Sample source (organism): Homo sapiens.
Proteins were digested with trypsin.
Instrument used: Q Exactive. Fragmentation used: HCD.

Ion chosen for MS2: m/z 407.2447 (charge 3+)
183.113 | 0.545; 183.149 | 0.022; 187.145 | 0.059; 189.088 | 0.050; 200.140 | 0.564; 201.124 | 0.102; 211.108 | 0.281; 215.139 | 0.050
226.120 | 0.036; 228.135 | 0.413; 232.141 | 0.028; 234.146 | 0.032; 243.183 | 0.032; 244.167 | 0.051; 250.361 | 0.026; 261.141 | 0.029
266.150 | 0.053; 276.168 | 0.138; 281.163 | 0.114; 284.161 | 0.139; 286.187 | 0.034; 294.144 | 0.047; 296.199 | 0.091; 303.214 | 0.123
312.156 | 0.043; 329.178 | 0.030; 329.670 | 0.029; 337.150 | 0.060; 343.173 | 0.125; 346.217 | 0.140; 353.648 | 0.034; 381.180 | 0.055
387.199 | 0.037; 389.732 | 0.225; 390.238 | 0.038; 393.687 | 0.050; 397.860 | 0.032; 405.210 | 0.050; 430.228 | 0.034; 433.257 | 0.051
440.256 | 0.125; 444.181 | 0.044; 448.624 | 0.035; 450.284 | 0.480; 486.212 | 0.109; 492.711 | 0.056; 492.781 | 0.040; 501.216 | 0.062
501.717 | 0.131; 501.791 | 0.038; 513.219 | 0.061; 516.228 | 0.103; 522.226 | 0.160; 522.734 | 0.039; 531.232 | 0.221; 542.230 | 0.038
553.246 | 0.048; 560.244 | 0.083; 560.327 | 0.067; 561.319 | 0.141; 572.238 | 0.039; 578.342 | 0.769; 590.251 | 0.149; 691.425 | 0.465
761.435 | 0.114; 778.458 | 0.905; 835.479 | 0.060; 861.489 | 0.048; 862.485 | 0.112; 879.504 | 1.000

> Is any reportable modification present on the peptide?
No, there is none to report.

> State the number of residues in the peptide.
A total of 10 residues.

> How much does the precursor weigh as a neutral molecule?
1218.712 Da = 3 × (m/z − 1.00728).

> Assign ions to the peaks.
[(183.113, "internal SL-H2O"), (187.145, "internal IT-CO"), (189.088, "internal TS"), (200.140, "a2+"), (201.124, "internal SL"), (211.108, "b2-NH3+"), (215.139, "internal IT"), (228.135, "b2+"), (281.163, "y4-NH3++"), (286.187, "y2-NH3+"), (303.214, "y2+"), (346.217, "y5++"), (389.732, "y6++"), (430.228, "internal TSLQ"), (433.257, "y3-NH3+"), (440.256, "y7++"), (450.284, "y3+"), (560.327, "y4-H2O+"), (561.319, "y4-NH3+"), (578.342, "y4+"), (691.425, "y5+"), (761.435, "y6-NH3+"), (778.458, "y6+"), (861.489, "y7-H2O+"), (862.485, "y7-NH3+"), (879.504, "y7+")]

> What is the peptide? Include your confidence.
LNITSLQFKR
Confidence in the match: 99%
Other candidates: none

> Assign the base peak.
m/z 879.504 corresponds to y7+, i.e. the last 7 residues (TSLQFKR), charge 1+.